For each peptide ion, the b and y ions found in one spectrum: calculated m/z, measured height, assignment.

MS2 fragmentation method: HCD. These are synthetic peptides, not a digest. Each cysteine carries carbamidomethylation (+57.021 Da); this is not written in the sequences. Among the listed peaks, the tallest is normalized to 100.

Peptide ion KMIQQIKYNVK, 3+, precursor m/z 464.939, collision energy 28
	(147.113,31) "y1"
	(246.181,4) "y2"
	(326.195,4) "y5^2+"
	(510.795,15) "y8^2+"
	(523.287,20) "y4"
	(567.338,45) "y9^2+"
	(623.852,6) "b10^2+"
	(629.344,11) "b5"
	(632.858,100) "y10^2+"
	(651.382,27) "y5"
	(742.428,10) "b6"
	(764.466,12) "y6"
	(892.525,16) "y7"
	(1020.584,13) "y8"

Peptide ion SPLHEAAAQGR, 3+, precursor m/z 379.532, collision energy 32
	(175.119,27) "y1"
	(180.603,3) "y3^2+"
	(185.092,9) "b2"
	(216.122,6) "y4^2+"
	(218.121,3) "b4^2+"
	(232.140,58) "y2"
	(251.640,7) "y5^2+"
	(282.642,14) "b5^2+"
	(287.159,1) "y6^2+"
	(298.176,2) "b3"
	(318.161,8) "b6^2+"
	(353.680,2) "b7^2+"
	(360.199,89) "y3"
	(420.210,53) "y8^2+"
	(431.236,100) "y4"
	(435.235,17) "b4"
	(453.227,1) "b9^2+"
	(476.752,6) "y9^2+"
	(481.738,5) "b10^2+"
	(502.273,62) "y5"
	(525.278,3) "y10^2+"
	(564.278,15) "b5"
	(573.310,54) "y6"
	(635.315,15) "b6"
	(702.353,55) "y7"
	(706.352,8) "b7"
	(777.389,1) "b8"
	(839.412,10) "y8"
	(952.496,2) "y9"

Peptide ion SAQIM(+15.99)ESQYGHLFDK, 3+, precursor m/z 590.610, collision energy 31
	(147.113,60) "y1"
	(159.076,86) "b2"
	(262.140,39) "y2"
	(287.135,74) "b3"
	(330.179,7) "y5^2+"
	(400.219,12) "b4"
	(409.208,53) "y3"
	(440.222,8) "y7^2+"
	(504.251,10) "y8^2+"
	(522.292,37) "y4"
	(547.767,38) "y9^2+"
	(612.288,31) "y10^2+"
	(659.351,15) "y5"
	(676.297,7) "b6"
	(685.806,100) "y11^2+"
	(716.373,75) "y6"
	(742.348,68) "y12^2+"
	(806.377,14) "y13^2+"
	(879.436,71) "y7"
	(1007.495,25) "y8"
	(1094.526,52) "y9"
	(1223.569,42) "y10"
	(1370.604,7) "y11"

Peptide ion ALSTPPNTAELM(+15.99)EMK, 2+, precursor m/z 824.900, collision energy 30
	(147.113,4) "y1"
	(185.128,12) "b2"
	(272.160,4) "b3"
	(278.153,4) "y2"
	(373.208,1) "b4"
	(590.273,5) "y10^2+"
	(638.799,100) "y11^2+"
	(667.315,2) "y5"
	(689.323,3) "y12^2+"
	(867.395,1) "y7"
	(968.443,3) "y8"
	(1179.538,13) "y10"
	(1276.591,31) "y11"
	(1377.639,1) "y12"
	(1464.671,2) "y13"